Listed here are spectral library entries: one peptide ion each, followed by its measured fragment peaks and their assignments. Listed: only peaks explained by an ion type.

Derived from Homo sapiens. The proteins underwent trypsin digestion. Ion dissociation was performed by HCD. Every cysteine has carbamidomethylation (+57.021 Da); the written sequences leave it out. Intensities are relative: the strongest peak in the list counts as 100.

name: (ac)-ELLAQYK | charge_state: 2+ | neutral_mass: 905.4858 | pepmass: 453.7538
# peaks
129.103; I=33 [y1-H2O+]
130.086; I=19 [y1-NH3+]
136.076; I=14 [imm. Y]
144.066; I=17 [a1+]
147.113; I=33 [y1+]
172.061; I=22 [b1+]
199.181; I=30 [internal-LL-CO]
200.104; I=9 [internal-AQ]
227.177; I=7 [internal-LL]
285.146; I=20 [b2+]
310.178; I=37 [y2+]
313.188; I=8 [internal-LAQ]
363.166; I=4 [internal-AQY]
420.226; I=5 [y3-H2O+]
421.211; I=13 [y3-NH3+]
438.240; I=4 [y3+]
509.275; I=100 [y4+]
622.358; I=59 [y5+]
735.441; I=33 [y6+]
How sure: high, 99%

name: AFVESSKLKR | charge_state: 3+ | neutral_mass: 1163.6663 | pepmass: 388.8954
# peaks
102.055; I=6 [imm. E]
120.081; I=100 [imm. F]
175.119; I=30 [y1+]
191.118; I=76 [a2+]
201.123; I=23 [internal-VE-CO]
219.113; I=21 [b2+]
219.149; I=15 [internal-FV-CO]
229.119; I=12 [internal-VE]
247.144; I=5 [internal-FV]
272.700; I=3 [y4++]
303.214; I=8 [y2+]
316.216; I=2 [y5++]
359.732; I=27 [y6++]
415.249; I=33 [y7-H2O++]
416.298; I=10 [y3+]
424.254; I=35 [y7++]
464.783; I=8 [y8-H2O++]
473.788; I=78 [y8++]
544.393; I=6 [y4+]
547.323; I=19 [y9++]
631.424; I=7 [y5+]
718.457; I=34 [y6+]
847.501; I=20 [y7+]
How sure: high, 99%